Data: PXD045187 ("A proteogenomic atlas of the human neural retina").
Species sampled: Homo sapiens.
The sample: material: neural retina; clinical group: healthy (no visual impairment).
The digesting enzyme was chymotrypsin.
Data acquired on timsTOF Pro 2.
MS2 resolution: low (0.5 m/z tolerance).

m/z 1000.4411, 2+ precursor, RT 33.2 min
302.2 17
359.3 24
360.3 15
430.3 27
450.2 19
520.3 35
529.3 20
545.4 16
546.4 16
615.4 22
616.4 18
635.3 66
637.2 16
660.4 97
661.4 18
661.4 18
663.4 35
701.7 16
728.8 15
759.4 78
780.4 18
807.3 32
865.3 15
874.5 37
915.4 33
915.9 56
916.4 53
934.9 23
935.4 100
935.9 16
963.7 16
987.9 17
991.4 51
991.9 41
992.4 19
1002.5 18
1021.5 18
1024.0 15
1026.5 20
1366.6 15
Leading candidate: GIYDADGDGDFDVDDAKVL
Assignment confidence: 99%
Modified residues: none
Formula: C86H126N20O35
Theoretical neutral mass: 1998.8694 Da
Precursor error: -0.9 ppm
Matched intensity: 48%
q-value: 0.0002
Protein: Aspartyl/asparaginyl beta-hydroxylase (ASPH, Q12797)
Measured neutral mass: 1998.868 Da
Order not fixed by the main ion series: G1-I2, Y3-A5, G7-D8, G9-D10, K17-V18
Matched peaks:
y3 359.3
y4 430.3
y5 545.4
y6 660.4
y7 759.4
y8 874.5
y9 1021.5
y17++ 915.9
b5 520.3
b6 635.3
b8 807.3
b18++ 934.9
precursor-H2O++ 991.4
y6 iso1 661.4